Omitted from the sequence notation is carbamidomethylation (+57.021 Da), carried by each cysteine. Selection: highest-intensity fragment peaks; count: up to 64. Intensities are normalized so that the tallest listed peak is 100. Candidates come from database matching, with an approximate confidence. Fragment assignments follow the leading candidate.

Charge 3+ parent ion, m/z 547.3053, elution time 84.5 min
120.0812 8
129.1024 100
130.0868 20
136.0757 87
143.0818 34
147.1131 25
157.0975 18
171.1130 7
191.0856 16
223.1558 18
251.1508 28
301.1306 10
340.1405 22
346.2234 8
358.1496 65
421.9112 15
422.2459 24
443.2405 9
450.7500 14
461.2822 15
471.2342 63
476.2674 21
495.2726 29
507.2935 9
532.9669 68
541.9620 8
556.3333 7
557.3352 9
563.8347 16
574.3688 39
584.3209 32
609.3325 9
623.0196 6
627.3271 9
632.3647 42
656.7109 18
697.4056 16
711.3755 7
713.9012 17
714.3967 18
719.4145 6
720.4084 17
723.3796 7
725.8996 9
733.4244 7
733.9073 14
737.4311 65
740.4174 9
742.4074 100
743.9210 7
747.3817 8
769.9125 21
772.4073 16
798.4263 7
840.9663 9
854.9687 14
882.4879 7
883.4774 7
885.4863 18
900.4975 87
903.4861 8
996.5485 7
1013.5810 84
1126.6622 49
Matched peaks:
y1 +K 147.11
y4 +RAS 461.28
y5 +L 574.37
y6 +Y 737.43
y7 +Y 900.50
y7^2 450.75
y8 +L 1013.58
y8^2 507.29
y9 +L 1126.66
y9^2 563.83
y10^2 +H 632.36
y10^3 421.91
y11^2 +Y 713.90
y11^3 476.27
y12^2 +G 742.41
y12^3 495.27
b1 +(carb)-I 157.10
b5 627.33
b6 +L 740.42
y1-17 130.09
y5-17 557.34
y6-18 719.41
y6-17 720.41
y7-18 882.49
y7-17 883.48
y8-17 996.55
b7-18^2 443.24
a1 129.10
internal HL-28 223.16
internal HL 251.15
internal YH 301.13
internal GYH 358.15
internal GYHL 471.23
imm. Y 136.08
y11^2 13C 714.40
Possible identities:
1. (carb)-IGYHLLYYLRASK, high, 99%
Mods: carbamylation on the N-terminus | Error: +3.6 ppm | Matched intensity: 72% | Bond coverage: 10 of 12

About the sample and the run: Sample source (organism): Homo sapiens. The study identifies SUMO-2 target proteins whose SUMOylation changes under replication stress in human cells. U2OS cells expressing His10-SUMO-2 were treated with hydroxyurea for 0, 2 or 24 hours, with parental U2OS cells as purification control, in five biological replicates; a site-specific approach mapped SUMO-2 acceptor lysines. Conditions of this sample: strain: U2OS; treatment: hydroxyurea; time: 2 h; extract: His10-SUMO-2 conjugate purification (denaturing). Digestion was done with trypsin. Fragmentation technique: HCD.